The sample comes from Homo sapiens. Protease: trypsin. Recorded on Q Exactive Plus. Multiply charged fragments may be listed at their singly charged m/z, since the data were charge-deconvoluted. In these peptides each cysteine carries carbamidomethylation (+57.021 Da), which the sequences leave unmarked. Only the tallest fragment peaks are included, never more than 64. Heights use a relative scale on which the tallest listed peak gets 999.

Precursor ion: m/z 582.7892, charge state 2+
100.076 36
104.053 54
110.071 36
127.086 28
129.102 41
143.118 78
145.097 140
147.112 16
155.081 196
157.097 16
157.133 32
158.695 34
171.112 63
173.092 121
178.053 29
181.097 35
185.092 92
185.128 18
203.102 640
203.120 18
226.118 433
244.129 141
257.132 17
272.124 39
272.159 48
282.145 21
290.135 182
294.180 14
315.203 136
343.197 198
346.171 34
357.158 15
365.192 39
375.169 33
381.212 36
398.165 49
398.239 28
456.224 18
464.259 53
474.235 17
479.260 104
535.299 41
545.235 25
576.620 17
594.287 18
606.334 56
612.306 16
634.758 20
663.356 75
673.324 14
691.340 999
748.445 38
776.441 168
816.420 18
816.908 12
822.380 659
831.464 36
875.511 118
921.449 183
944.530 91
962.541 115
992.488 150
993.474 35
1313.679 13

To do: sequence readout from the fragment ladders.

The 2+ precursor at m/z 582.7892 corresponds to a neutral mass of 1163.564 Da.

y series, read from the C-terminus, beginning at water plus a proton (19.018):
y1 147.112: +128.094 = K
y2 294.180: +147.068 = F
y4 479.260: +185.080 = perhaps A + N, or G + Q (order unknown)
y5 594.287: +115.027 = D
y6 691.340: +97.053 = P
y7 822.380: +131.040 = M
y8 921.449: +99.069 = V
y9 992.488: +71.039 = A
Whole peptide (MH+) minus the last y ion: 172.08 = perhaps A + T (order unknown)

b ladder, read from the N-terminal end, beginning with a proton (1.007):
b2 173.092: +172.085 = perhaps A + T (order unknown)
b3 244.129: +71.037 = A
b4 343.197: +99.068 = V
b5 474.235: +131.038 = M

Combined: [172.085 Da]AVMPD[185.080 Da]FK. These steps give only the mass of each gap.

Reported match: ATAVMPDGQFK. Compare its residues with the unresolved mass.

AT weighs 172.085, for the gap of 172.085.
GQ weighs 185.080, for the gap of 185.080.
The peptide's calculated mass is 1163.564 Da.

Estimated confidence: 99%
Identified fragments: 104.053 is M immonium, 129.102 is y1-H2O, 143.118 is internal-AV-CO, 145.097 is a2, 147.112 is y1, 155.081 is b2-H2O, 171.112 is internal-AV, 173.092 is b2, 226.118 is b3-H2O, 244.129 is b3, 272.159 is internal-TAV, 294.180 is y2, 315.203 is a4, 343.197 is b4, 346.171 is y6 2+, 398.165 is internal-PDGQ, 456.224 is b5-H2O, 474.235 is b5, 479.260 is y4, 545.235 is internal-PDGQF, 594.287 is y5, 673.324 is y6-H2O, 691.340 is y6, 822.380 is y7, 921.449 is y8, 992.488 is y9